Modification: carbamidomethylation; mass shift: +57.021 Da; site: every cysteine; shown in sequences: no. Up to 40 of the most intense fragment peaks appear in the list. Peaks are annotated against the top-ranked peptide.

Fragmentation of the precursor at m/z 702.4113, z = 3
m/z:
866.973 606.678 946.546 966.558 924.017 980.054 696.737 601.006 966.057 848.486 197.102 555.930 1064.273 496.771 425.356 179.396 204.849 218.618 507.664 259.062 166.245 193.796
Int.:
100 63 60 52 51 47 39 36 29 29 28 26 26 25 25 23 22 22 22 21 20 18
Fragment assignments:
- 848.486: y(16)(2+)
- 946.546: y(18)(2+) +PV
- 496.771: b(10)(2+)
- 866.973: b(17)(2+)
- 980.054: b(19)(2+) +LL
- 197.102: b(2)-NH3
- 696.737: precursor-NH3(3+)
Best hit: GRPVTGPGNRPLKSLSDLLK, probability 0.90
Modifications: none
Elemental formula: C92H161N29O27
Precursor mass error: +0.2 ppm
Share of listed intensity explained: 42%
Cleavages seen: 5 of 19
From protein: DNA-directed RNA polymerase subunit beta' (rpoC, A0QS66)
Location: 388-407
Neutral mass: 2104.212 Da
Residues whose order the peaks leave open: G1-R2, P3-V4, T5-R10, P11-D17

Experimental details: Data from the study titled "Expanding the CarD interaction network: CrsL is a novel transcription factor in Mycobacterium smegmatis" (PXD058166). This one is from Mycolicibacterium smegmatis. Cleaved with trypsin. Acquired on Orbitrap Fusion Lumos with HCD.